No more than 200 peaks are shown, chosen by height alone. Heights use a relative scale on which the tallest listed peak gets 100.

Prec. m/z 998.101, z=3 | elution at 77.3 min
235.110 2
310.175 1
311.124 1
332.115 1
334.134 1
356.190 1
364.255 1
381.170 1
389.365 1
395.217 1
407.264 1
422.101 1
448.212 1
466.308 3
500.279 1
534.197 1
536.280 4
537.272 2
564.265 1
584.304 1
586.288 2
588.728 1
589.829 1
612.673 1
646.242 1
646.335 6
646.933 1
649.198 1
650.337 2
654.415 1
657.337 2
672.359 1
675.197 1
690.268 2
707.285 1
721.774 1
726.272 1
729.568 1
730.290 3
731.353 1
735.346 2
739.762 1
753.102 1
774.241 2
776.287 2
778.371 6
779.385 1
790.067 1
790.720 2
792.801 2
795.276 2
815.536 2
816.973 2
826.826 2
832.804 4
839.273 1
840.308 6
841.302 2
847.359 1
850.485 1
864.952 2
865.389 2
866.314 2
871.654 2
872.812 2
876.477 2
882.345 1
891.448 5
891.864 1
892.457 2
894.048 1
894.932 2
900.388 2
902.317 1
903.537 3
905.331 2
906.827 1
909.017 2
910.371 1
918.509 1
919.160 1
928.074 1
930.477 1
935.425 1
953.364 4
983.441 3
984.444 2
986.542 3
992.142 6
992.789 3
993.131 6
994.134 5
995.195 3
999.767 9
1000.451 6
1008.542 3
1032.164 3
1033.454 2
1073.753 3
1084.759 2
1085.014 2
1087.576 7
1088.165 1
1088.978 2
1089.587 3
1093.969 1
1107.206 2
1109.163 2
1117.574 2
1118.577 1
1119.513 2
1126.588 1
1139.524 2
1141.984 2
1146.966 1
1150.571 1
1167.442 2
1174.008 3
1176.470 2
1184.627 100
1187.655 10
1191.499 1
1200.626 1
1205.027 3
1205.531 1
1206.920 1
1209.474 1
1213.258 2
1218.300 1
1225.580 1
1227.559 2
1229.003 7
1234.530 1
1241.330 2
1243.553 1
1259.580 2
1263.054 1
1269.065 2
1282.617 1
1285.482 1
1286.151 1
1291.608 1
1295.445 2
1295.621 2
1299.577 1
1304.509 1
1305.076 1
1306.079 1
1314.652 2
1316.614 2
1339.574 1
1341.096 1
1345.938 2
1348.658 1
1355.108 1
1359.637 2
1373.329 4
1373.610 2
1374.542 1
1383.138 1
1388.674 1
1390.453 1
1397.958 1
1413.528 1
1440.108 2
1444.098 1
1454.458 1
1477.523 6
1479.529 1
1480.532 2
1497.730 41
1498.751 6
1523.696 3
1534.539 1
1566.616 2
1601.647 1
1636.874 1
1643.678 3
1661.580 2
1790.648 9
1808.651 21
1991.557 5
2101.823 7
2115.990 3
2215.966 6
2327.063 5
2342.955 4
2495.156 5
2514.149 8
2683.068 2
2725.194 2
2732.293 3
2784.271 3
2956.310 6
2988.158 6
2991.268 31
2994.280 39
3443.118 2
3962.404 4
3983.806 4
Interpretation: KPEDWDEEM(ox)DGEW(ox)EPPVIQNPEYK
Assignment confidence: 25%
Also possible: KPEDW(ox)DEEMDGEW(ox)EPPVIQNPEYK - 10%; another sequence or form - 65%
Peaks accounted for (top candidate): 310.175 is y2, 356.190 is internal IQN, 381.170 is y6-NH3++, 407.264 is internal PPVI, 536.280 is y4, 584.304 is y10-NH3++, 588.728 is b9++, 646.242 is b10++, 657.337 is y11++, 778.371 is y6, 840.308 is b13++, 882.345 is b7-H2O, 891.448 is y7, 892.457 is y7 M+1, 900.388 is b7, 953.364 is b15++, 1087.576 is y9, 1176.470 is b9, 1184.627 is y10, 1229.003 is b20++, 1477.523 is b12, 1497.730 is y12-H2O, 1661.580 is b13-H2O, 1790.648 is b14-H2O, 1808.651 is b14, 2101.823 is b17, 2342.955 is b19, 2683.068 is b22

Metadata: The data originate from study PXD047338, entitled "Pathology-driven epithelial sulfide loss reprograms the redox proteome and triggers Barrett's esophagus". The sample was prepared from Homo sapiens. Sample conditions: material: esophageal biopsy. The proteins underwent trypsin digestion. Analysis was carried out on timsTOF Pro 2.